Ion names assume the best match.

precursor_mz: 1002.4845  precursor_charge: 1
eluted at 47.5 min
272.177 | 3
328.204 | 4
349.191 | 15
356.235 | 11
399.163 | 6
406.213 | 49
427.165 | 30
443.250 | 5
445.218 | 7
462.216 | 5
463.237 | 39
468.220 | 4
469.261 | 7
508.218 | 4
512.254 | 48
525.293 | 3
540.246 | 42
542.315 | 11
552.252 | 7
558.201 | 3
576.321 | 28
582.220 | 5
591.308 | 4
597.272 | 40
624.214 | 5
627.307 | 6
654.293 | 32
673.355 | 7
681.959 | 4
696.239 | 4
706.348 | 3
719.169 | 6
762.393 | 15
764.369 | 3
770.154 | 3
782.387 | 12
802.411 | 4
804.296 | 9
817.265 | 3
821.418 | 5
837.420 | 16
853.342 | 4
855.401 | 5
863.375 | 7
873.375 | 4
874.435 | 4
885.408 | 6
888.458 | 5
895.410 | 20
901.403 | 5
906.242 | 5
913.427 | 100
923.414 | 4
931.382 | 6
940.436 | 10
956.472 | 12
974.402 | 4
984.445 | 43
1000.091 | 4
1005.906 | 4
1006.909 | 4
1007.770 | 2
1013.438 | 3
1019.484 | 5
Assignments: 349.191 -> y3 | 356.235 -> internal IGGK | 399.163 -> a3 | 406.213 -> y4 | 427.165 -> b3 | 463.237 -> y5 | 512.254 -> a4 | 540.246 -> b4 | 576.321 -> y6 | 597.272 -> b5 | 654.293 -> b6 | 762.393 -> y7 | 764.369 -> b7-H2O | 782.387 -> b7 | 895.410 -> b8-H2O | 913.427 -> b8
Candidate: [-17.0265]-QEWIGGKMA [0.99]
PTMs: cyclisation to pyroglutamate on the N-terminus
Chemical formula: C45H67N11O13S
Precursor mass error: +13.1 ppm
Cleavages seen: 7 of 8
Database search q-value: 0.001
Protein match: Probable helicase with zinc finger domain (HELZ, P42694)
Neutral mass: 1001.477 Da
Order taken from the database: Q1-E2

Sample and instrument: Organism(s): Homo sapiens. Sample details: material: pancreatic islets; clinical group: non-diabetic donor; treatment: none (untreated); extract: HLA class I-bound peptides (W6/32 immunoprecipitation). Digestion protocol: none (no protease). Measured on timsTOF SCP.